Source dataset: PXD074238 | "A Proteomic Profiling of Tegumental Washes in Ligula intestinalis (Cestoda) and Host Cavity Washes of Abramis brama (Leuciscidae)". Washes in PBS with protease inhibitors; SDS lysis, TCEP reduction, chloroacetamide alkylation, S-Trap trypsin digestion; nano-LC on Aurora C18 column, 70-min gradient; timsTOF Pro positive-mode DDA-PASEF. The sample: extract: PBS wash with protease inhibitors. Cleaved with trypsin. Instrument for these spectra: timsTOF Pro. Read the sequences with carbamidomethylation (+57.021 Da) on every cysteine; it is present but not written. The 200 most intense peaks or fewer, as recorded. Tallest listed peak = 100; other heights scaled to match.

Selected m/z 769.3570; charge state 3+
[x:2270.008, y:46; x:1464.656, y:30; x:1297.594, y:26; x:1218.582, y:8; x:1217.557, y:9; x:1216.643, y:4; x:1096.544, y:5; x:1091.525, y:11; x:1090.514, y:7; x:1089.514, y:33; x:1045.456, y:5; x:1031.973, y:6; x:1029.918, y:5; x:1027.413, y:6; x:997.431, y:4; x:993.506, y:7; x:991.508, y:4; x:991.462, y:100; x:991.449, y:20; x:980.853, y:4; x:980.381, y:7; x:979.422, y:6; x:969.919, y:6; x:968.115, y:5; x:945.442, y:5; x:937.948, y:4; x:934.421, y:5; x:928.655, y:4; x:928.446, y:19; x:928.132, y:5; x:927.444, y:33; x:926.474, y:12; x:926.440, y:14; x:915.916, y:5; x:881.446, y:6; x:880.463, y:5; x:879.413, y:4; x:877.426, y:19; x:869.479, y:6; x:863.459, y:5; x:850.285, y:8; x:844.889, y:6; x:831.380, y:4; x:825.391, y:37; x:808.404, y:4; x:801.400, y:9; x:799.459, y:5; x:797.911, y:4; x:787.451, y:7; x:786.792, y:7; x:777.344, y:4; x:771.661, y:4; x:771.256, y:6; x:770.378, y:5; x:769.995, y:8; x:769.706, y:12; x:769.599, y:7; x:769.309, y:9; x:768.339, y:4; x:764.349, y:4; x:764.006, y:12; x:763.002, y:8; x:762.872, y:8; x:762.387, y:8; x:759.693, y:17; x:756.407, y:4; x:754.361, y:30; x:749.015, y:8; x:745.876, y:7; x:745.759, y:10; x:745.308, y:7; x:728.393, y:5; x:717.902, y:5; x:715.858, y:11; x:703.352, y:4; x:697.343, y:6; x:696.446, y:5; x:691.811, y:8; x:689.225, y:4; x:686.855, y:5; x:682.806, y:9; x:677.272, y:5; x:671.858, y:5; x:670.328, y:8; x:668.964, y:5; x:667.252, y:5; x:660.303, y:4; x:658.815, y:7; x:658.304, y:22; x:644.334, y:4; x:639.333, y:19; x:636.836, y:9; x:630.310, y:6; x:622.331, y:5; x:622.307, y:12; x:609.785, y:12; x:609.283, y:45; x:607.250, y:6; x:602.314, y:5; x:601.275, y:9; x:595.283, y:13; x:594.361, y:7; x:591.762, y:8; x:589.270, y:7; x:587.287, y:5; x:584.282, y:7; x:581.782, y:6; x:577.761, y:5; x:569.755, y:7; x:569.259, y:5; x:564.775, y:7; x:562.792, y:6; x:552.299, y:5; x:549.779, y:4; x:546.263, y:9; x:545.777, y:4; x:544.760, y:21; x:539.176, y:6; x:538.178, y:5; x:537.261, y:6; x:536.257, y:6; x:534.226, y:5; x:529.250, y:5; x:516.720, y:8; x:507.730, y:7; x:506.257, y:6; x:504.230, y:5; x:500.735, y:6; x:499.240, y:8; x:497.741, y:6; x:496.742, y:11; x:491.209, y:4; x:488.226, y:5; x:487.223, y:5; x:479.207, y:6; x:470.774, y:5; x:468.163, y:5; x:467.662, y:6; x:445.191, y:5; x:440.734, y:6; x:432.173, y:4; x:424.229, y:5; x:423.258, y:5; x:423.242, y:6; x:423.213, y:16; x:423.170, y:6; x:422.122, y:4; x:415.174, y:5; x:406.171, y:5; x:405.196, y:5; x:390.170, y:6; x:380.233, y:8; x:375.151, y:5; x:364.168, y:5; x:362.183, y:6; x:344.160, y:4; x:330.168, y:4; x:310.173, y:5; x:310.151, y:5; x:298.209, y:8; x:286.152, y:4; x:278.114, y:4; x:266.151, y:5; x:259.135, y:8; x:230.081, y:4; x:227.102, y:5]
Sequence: WVHPEIDNPEYTADSEIYK (near certain)
Mass error: -2.0 ppm; Backbone bonds with an ion: 14 of 18; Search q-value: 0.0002; Order taken from the database: W1-V2, P4-I6, Y18-K19
Peak annotations:
y2	310.173
y3	423.258
y4	552.299
y5	639.333
y6	754.361
y7	825.391
y8	926.440
y9	1089.514
y11++	658.304
b2	286.152
b3	423.213
b6	762.387
b7	877.426
b8	991.462
b9++	544.760
b10	1217.557
b10++	609.283
y5-NH3	622.307
y10-NH3++	601.275
y11-H2O	1297.594
b3-H2O	405.196
b8-H2O++	487.223
b9-NH3++	536.257
b12-NH3	1464.656
internal PE	227.102
internal SEI	330.168
internal TADS	375.151
internal DSEI	445.191
internal PEYT	491.209
internal PEIDN	569.259
internal PEYTAD	677.272
b10++ 13C	609.785
y9 13C	1090.514